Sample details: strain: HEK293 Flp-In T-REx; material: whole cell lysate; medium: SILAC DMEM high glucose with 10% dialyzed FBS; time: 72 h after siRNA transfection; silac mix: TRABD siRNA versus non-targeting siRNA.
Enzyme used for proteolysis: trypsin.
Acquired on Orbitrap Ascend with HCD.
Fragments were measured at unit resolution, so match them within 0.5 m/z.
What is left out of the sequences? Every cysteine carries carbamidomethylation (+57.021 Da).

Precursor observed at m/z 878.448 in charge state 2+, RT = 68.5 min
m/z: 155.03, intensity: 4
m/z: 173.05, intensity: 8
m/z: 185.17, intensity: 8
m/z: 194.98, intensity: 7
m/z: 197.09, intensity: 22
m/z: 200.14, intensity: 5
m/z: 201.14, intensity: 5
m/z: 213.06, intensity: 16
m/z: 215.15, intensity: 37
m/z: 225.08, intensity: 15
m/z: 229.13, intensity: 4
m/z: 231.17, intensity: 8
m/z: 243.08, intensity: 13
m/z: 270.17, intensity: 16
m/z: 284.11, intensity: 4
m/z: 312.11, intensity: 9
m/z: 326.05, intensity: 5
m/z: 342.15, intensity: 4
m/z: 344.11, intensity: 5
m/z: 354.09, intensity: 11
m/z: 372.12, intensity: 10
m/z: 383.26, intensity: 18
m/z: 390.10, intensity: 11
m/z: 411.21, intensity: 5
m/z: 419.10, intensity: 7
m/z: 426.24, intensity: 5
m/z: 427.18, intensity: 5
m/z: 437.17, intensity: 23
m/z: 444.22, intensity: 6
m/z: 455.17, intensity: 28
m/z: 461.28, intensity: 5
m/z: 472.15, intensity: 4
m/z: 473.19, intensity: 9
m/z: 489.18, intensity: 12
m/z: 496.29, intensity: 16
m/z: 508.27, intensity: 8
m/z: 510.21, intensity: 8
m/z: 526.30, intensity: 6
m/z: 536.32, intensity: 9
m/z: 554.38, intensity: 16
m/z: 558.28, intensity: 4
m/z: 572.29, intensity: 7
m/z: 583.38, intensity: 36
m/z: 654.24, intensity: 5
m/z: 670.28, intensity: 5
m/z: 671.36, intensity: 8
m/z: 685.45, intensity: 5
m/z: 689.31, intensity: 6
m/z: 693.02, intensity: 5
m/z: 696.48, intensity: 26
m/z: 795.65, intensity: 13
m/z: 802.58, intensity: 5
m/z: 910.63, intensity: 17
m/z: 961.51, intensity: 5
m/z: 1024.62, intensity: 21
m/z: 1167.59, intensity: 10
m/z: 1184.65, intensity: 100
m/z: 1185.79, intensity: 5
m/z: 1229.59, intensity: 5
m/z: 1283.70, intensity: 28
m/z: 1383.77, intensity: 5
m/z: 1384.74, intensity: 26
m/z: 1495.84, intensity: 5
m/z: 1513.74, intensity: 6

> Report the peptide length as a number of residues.
Length: 15 residues.

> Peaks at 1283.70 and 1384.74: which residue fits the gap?
The separation is 101.04, consistent with threonine (T) at residue mass 101.05.

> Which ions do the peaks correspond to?
155.03 [y1 +K(+8)], 270.17 [y2 +D], 383.26 [y3 +L], 496.29 [y4 +L], 583.38 [y5 +S], 696.48 [y6 +L], 795.65 [y7 +V], 910.63 [y8 +D], 1024.62 [y9 +N], 1184.65 [y10 +C], 1283.70 [y11 +V], 1384.74 [y12 +T], 693.02 [y12²⁺], 1513.74 [y13 +E], 243.08 [b2 +EL], 372.12 [b3 +E], 473.19 [b4 +T], 572.29 [b5 +V], 961.51 [b8 +CND], 1167.59 [y10-NH3], 1495.84 [y13-H2O], 225.08 [b2-H2O], 354.09 [b3-H2O], 455.17 [b4-H2O], 554.38 [b5-H2O], 215.15 [a2], 344.11 [a3], 1185.79 [y10 M+1]

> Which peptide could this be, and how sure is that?
ELETVCNDVLSLLDK(+8)
Match probability: 0.99

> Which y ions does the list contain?
y1, y2, y3, y4, y5, y6, y7, y8, y9, y10, y11, y12 and y13.

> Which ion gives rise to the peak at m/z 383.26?
The peak at m/z 383.26 is y3: the last 3 residues (LDK), charge 1+.